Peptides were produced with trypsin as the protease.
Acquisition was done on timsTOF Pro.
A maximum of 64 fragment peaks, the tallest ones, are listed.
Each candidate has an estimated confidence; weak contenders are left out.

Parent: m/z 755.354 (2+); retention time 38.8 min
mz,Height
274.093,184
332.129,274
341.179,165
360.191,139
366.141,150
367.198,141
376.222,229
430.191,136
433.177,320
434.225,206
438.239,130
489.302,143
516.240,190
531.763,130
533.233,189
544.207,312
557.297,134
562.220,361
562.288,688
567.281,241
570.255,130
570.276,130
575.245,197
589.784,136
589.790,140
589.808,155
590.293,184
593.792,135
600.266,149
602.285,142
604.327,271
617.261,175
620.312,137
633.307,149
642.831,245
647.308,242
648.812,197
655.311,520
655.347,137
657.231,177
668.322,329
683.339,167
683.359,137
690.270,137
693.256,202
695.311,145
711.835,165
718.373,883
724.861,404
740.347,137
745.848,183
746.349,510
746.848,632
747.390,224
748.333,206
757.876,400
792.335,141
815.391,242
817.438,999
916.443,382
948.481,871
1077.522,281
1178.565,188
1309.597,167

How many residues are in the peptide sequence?
Peptide length = 13 residues.

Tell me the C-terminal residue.
Lysine, K.

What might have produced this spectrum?
AEMTEMVNDLQTK
Match confidence: 0.99

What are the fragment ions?
b3 332.129
y3 376.222
b4 433.177
y4 489.302
b5-H2O 544.207
b5 562.220
y10 2+ 589.790
y10 2+ 13C 590.293
y5 604.327
y11 2+ 655.311
b6 693.256
y6 718.373
precursor-H2O 2+ 746.349
precursor-NH3 2+ 746.848
b7 792.335
y7 817.438
y8 948.481
y9 1077.522
y10 1178.565
y11 1309.597

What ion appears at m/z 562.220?
m/z 562.220 corresponds to b5, i.e. the first 5 residues (AEMTE), charge 1+.

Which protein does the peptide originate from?
RagB/SusD family nutrient uptake outer membrane protein (DWW04_08090, A0A412ZGY3), residues 522 to 534 (other genes whose proteins hold it: 4).

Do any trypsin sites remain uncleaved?
Zero.

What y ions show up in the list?
y3, y4, y5, y6, y7, y8, y9, y10 and y11.